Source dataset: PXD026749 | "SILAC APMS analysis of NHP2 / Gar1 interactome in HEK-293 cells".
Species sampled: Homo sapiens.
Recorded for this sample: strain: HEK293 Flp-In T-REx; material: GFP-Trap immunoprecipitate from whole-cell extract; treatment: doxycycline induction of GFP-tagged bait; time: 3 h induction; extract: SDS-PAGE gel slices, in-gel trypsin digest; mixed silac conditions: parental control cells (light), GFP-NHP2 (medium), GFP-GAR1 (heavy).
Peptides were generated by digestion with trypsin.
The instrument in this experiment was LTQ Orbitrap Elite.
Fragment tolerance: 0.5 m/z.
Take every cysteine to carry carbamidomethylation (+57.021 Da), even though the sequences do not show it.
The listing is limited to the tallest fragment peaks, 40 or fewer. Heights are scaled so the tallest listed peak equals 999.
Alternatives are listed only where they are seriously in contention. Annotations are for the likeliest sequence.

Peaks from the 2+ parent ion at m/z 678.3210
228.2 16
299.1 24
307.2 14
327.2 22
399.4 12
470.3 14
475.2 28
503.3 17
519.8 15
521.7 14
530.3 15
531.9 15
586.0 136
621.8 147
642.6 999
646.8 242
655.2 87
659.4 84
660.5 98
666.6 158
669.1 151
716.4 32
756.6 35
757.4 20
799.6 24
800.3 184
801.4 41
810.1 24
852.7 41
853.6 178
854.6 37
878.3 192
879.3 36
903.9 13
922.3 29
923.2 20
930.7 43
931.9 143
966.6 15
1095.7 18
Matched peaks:
  299.1 y(3)
  659.4 y(7)
  716.4 y(8)
  853.6 y(9)
  621.8 y(12)²⁺
  854.6 y(9)+i
Proposed peptide: LM[Oxidation]ELHGEGSSSGK[Label:13C(6)15N(2)] - 99%
Precursor error: -0.3 ppm
Bond coverage: 5 of 12
Protein match: Small ribosomal subunit protein eS1 (RPS3A, P61247)
Protein positions: 228-240
Organism: Homo sapiens
Residues whose order the peaks leave open: M2-L4, E7-S10, S11-K13